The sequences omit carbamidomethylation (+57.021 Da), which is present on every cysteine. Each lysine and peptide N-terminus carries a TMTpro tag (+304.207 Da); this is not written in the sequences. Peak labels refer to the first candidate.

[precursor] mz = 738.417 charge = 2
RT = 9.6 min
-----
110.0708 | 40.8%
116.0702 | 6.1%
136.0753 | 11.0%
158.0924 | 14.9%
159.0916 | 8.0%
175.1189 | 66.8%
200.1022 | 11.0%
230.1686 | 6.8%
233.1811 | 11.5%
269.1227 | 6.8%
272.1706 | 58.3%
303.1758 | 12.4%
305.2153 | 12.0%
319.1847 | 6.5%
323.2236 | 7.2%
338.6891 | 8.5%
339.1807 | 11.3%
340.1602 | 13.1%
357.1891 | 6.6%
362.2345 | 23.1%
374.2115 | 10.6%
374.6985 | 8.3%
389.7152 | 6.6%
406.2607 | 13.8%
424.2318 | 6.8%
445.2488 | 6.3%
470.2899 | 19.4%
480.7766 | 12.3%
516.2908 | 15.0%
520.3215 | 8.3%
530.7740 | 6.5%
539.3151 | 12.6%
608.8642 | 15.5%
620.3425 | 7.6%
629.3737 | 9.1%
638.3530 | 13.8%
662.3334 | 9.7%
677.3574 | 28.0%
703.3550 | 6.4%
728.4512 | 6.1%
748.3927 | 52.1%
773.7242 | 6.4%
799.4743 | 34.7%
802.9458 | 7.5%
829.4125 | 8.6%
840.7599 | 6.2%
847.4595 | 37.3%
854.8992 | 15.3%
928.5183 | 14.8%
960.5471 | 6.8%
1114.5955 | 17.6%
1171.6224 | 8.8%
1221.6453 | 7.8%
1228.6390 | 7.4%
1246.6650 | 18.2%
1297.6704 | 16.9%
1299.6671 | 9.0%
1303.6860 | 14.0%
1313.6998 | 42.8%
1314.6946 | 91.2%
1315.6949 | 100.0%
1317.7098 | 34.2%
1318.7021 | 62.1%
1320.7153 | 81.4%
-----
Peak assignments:
175.1189	y1
303.1758	y2
374.2115	y3
445.2488	y4
516.2908	y5
629.3737	y6
728.4512	y7
799.4743	y8
928.5183	y9
1114.5955	y10
362.2345	b1
677.3574	b3
748.3927	b4
847.4595	b5
960.5471	b6
158.0924	y1-NH3
357.1891	y3-NH3
520.3215	a2
159.0916	imm(W)
305.2153	tag ion
Candidates, best first:
  GWEAVLAAAQR (firm, 99%)
Molecular formula: C60[13C]7H107N17[15N]2O18
Calculated mass: 1474.8217 Da
Species: Homo sapiens
Precursor neutral mass: 1474.819 Da

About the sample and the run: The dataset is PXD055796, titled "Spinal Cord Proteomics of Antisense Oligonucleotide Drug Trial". This sample is of Homo sapiens origin. Sample conditions: run type: fraction series; material: spinal cord tissue; extract: high-pH reversed-phase peptide fraction; fraction: 06. The digesting enzyme was trypsin. Fragmentation: HCD; instrument: Orbitrap Astral.